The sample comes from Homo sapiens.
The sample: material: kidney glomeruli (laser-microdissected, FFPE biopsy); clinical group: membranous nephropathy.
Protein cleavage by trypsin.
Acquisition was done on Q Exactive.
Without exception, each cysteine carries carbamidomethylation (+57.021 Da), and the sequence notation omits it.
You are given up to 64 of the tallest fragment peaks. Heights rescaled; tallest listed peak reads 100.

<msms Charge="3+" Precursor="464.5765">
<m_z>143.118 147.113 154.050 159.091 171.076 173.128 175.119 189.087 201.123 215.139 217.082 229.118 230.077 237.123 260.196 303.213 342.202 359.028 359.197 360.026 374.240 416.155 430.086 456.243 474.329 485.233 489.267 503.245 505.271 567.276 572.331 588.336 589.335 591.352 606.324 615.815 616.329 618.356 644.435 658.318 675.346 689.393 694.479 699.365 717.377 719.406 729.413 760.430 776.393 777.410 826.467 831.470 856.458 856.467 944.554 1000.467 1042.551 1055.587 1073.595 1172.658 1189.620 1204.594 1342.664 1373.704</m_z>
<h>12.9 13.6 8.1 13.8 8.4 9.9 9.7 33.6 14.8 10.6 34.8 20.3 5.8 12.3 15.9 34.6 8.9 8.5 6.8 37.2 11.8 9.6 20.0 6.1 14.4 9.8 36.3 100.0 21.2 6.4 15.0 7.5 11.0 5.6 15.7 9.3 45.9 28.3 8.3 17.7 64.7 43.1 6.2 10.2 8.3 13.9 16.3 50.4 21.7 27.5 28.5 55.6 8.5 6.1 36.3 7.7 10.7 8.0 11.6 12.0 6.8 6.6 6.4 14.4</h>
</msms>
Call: K[Methyl]SASDLTWDNLK [0.90]
Formula: C61H98N16O21; Calculated mass: 1390.7092 Da; Error: -1.1 ppm; Bond coverage: 7 of 11; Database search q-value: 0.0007; Source protein: Serotransferrin (TF, P02787); Position in protein: 453-464; Taxon: Homo sapiens; Neutral mass: 1390.708 Da; Stretches of unproven order: K1-D5
Peak identities:
y1 147.113
imm(W) 159.091
y2 260.196
b7++ 359.197
y3 374.240
int WDN 416.155
b5-H2O 485.233
y4 489.267
b5 503.245
a6 588.336
b6 616.329
y5-NH3 658.318
y5 675.346
b7-H2O 699.365
b7 717.377
y6 776.393
b9-H2O 1000.467